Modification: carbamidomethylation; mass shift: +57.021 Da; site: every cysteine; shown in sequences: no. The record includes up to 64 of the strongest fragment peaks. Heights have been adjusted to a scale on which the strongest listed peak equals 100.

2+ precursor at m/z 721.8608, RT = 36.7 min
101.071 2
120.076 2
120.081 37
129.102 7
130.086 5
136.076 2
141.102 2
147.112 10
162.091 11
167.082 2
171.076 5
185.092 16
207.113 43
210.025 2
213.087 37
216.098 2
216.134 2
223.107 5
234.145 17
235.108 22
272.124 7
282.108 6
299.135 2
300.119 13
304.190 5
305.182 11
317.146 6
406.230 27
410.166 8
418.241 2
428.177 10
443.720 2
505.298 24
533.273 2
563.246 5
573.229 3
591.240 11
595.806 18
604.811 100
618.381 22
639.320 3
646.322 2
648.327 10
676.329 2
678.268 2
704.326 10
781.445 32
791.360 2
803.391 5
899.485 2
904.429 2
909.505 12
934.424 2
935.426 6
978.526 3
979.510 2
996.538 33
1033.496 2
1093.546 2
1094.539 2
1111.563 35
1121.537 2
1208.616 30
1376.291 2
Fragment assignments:
y1 +K	147.112
y2 +S	234.145
y3 +A	305.182
y4 +T	406.230
y5 +V	505.298
y6 +I	618.381
y7 +Y	781.445
y8 +Q	909.505
y9 +S	996.538
y10 +D	1111.563
y11 +P	1208.616
y11 2+	604.811
y12 2+ +S	648.327
b2 +FS	235.108
y1-H2O	129.102
y1-NH3	130.086
y2-H2O	216.134
y9-H2O	978.526
y9-NH3	979.510
y10-H2O	1093.546
y10-NH3	1094.539
y11-H2O 2+	595.806
y12-H2O 2+	639.320
a2	207.113
int. SP-H2O	167.082
int. SP	185.092
int. PD	213.087
int. SQ	216.098
int. SPD-H2O	282.108
int. SPD	300.119
int. PDSQ	428.177
int. PDSQY	591.240
int. PDSQYI	704.326
imm. Q	101.071
imm. F	120.081
imm. Y	136.076
Ranked matches:
* FSPDSQYIVTASK | confident
PTMs: none
Precursor mass error: -1.3 ppm
Share of listed intensity explained: 86%
Protein: Uncharacterized WD repeat-containing protein sll0163 (sll0163, Q55563)
Protein positions: 1432-1444

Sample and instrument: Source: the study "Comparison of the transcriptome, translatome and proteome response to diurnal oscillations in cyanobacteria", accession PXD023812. Sample source (organism): Synechocystis sp. PCC 6803 substr. GT-I. Sample conditions: strain: PCC 6803 substrain GT-I; material: cells; medium: BG-11; setting: turbidostat photobioreactor, artificial day-night light regime, 7% CO2. Digestion of the proteins employed trypsin. These are HCD spectra acquired on Q Exactive HF.